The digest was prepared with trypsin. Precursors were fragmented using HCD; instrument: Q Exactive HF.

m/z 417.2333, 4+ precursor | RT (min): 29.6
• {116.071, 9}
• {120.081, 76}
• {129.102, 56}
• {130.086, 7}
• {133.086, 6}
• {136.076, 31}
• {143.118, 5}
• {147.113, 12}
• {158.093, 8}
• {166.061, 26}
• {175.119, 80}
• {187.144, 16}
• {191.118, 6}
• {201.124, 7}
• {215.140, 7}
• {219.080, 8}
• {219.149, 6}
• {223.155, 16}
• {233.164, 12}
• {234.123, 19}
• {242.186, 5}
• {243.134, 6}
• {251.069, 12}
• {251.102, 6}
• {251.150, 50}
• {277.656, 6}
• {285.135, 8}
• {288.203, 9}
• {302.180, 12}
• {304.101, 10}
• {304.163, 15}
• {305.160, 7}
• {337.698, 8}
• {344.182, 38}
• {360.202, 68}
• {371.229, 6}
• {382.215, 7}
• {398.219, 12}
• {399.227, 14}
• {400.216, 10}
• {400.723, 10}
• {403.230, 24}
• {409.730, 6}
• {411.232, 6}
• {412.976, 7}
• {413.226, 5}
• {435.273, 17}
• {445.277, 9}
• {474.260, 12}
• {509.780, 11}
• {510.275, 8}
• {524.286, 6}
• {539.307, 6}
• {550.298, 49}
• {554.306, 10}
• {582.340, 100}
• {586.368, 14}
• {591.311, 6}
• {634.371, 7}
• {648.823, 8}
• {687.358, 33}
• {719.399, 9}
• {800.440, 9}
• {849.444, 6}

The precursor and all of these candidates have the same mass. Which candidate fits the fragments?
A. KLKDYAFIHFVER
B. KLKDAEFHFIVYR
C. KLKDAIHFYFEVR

Answer: A, KLKDYAFIHFVER. Series b and y, matched ions: 14 for A, 4 for B and 6 for C.

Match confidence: firm, 99%
Peak assignments:
* 120.081 = imm(F)
* 136.076 = imm(Y)
* 158.093 = y1-NH3
* 175.119 = y1
* 223.155 = IH-CO internal
* 242.186 = b2
* 251.150 = IH internal
* 285.135 = HF internal
* 304.163 = y2
* 344.182 = y5²⁺
* 360.202 = b6²⁺
* 398.219 = FIH internal
* 400.723 = y6²⁺
* 403.230 = y3
* 412.976 = precursor-NH3⁴⁺
* 413.226 = precursor-NH3⁴⁺ 13C
* 474.260 = y7²⁺
* 509.780 = y8²⁺
* 550.298 = y4
* 591.311 = y9²⁺
* 648.823 = y10²⁺
* 687.358 = y5
* 800.440 = y6
* 849.444 = b7-NH3